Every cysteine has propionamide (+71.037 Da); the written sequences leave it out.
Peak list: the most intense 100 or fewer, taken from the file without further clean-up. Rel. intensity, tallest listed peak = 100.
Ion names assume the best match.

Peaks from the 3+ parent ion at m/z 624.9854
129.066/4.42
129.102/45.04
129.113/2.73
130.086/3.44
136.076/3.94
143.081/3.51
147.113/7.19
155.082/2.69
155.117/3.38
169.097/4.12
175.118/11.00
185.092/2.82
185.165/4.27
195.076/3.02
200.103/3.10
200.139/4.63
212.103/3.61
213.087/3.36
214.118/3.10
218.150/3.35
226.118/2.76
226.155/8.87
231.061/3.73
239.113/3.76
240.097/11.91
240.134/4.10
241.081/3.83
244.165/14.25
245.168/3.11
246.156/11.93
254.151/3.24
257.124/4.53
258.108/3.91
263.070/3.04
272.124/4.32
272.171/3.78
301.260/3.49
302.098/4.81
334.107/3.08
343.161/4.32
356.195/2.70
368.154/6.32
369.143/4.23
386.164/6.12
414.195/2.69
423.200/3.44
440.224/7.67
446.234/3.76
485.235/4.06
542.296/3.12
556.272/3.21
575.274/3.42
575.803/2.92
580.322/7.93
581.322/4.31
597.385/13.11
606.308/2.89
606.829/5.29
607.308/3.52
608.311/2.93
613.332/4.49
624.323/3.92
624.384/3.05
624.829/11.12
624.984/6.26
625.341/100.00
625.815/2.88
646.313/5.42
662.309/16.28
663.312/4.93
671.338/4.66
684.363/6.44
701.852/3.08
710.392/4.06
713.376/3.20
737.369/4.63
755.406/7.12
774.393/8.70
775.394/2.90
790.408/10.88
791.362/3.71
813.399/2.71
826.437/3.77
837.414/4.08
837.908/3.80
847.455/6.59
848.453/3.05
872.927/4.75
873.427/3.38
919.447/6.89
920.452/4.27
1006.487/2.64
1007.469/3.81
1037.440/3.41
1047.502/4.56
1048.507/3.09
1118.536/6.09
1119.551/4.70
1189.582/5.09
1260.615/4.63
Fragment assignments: none
Proposed sequence: unidentified

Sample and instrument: The enzyme used for digestion was trypsin. For these spectra the fragmentation method was HCD.